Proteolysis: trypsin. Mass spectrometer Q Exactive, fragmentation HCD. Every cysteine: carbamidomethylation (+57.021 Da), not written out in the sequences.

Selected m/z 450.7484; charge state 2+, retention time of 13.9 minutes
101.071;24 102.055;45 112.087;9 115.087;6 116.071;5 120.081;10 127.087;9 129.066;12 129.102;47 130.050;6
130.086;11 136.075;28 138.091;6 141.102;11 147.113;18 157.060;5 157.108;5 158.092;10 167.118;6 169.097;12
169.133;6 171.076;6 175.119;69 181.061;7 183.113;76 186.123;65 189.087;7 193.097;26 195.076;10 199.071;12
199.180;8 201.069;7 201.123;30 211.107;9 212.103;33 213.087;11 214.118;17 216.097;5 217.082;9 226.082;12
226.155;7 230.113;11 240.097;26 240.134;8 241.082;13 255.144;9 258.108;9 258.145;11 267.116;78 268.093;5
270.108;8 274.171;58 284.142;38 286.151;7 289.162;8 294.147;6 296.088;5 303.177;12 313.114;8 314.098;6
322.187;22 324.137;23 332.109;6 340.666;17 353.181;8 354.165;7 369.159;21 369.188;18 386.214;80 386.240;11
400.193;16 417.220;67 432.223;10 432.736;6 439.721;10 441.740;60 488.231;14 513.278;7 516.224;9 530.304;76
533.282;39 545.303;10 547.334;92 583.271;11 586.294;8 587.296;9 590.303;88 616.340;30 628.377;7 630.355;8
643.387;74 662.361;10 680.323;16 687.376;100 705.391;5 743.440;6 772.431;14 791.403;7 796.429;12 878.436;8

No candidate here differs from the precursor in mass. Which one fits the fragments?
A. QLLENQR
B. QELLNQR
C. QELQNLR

The answer is B. Count of matched b and y ions: 4 for A, 7 for B and 5 for C.

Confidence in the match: 0.99
Explained peaks: a1+ at 101.071, imm. E at 102.055, imm. R-NH3 at 112.087, y1-H2O+ at 157.108, y1-NH3+ at 158.092, y1+ at 175.119, a2+ at 230.113, b2-H2O+ at 240.097, b2-NH3+ at 241.082, b2+ at 258.108, y2-NH3+ at 286.151, y2+ at 303.177, b3-H2O+ at 353.181, b3-NH3+ at 354.165, y3-NH3+ at 400.193, y3+ at 417.220, prec-H2O++ at 441.740, y4-NH3+ at 513.278, y4+ at 530.304, y5+ at 643.387, y6+ at 772.431
Probable co-eluting peptide: EVENSEDPKFR, charge 3, m/z 450.55; its peaks: y2+ at 322.187, y4+ at 547.334, y5+ at 662.361, y6+ at 791.403, y7+ at 878.436